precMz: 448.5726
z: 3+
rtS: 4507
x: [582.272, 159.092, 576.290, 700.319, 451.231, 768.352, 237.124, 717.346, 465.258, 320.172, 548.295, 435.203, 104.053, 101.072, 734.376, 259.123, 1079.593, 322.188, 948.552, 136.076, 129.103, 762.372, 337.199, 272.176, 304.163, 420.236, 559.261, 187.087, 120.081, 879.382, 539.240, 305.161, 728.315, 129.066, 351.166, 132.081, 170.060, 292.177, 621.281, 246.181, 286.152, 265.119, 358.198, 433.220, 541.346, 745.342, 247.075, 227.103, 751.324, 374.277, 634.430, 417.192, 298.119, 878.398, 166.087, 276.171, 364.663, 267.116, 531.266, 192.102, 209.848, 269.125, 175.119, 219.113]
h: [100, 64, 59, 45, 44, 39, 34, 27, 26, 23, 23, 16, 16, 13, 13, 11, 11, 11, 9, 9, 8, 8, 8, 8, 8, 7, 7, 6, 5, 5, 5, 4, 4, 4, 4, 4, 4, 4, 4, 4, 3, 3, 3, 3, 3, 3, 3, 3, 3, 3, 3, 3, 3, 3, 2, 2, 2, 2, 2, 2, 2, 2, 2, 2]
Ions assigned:
  246.181 y2+
  374.277 y3+
  634.430 y5+
  948.552 y8+
  1079.593 y9+
  265.119 b2+
  237.124 a2+
  101.072 immonium Q
  104.053 immonium M
  120.081 immonium F
  136.076 immonium Y
Likeliest peptide: TYMDAQLFKKV [fairly high, 90%]
Mods: none
Monoisotopic mass: 1342.6955 Da
Backbone bonds with an ion: 5 of 10
Observed mass: 1342.696 Da
Probable co-eluting peptide: RYQQWMERF, 3+, precursor 448.55. Ions: y1+ 166.087, b2+ 320.172, y2+ 322.188, y3+ 451.231, b4+ 576.290, y4+ 582.272, b5+ 762.372, y5+ 768.352

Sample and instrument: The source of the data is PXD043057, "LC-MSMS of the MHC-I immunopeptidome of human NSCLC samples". The sample under study is from Homo sapiens. Recorded for this sample: material: lung tumor tissue; clinical group: non-small cell lung carcinoma; extract: MHC class I immunoprecipitation (W6/32), eluted peptides. The experiment did not involve protease digestion of the sample. For these measurements the instrument was orbitrap.